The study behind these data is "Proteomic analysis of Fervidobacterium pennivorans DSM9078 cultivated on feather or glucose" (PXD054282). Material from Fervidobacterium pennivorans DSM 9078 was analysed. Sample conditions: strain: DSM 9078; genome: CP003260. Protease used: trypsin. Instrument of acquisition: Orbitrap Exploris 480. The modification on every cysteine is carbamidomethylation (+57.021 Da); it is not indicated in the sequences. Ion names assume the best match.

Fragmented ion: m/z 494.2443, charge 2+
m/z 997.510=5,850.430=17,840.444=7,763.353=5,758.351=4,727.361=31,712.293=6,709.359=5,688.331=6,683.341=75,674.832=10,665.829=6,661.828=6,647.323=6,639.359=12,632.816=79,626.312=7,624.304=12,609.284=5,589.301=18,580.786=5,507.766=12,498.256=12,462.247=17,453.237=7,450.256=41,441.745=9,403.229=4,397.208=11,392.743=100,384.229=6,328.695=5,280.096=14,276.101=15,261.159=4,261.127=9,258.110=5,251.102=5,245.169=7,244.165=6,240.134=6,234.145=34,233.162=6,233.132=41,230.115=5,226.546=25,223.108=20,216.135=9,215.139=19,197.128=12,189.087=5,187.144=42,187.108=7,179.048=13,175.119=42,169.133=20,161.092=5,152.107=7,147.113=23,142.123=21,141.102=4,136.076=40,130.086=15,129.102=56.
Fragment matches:
129.10 y1-H2O
130.09 y1-NH3
136.08 Imm-Y
147.11 y1
197.13 b2-CH4SO
216.14 y2-H2O
233.13 a2
234.15 y2
261.13 b2
397.21 y3
462.25 parent-CH4SO++
498.26 y4
609.28 y5-NH3
626.31 y5
727.36 y6
840.44 y7
Top hit: M[Oxidation]LTQTYSK
Reliability: 0.99
Other contenders: none
Chemical formula: C42H70N10O15S | Mass error: -0.2 ppm | Explained intensity: 30% | Taxon: Fervidobacterium pennivorans | Precursor neutral mass: 986.474 Da | Order not fixed by the main ion series: none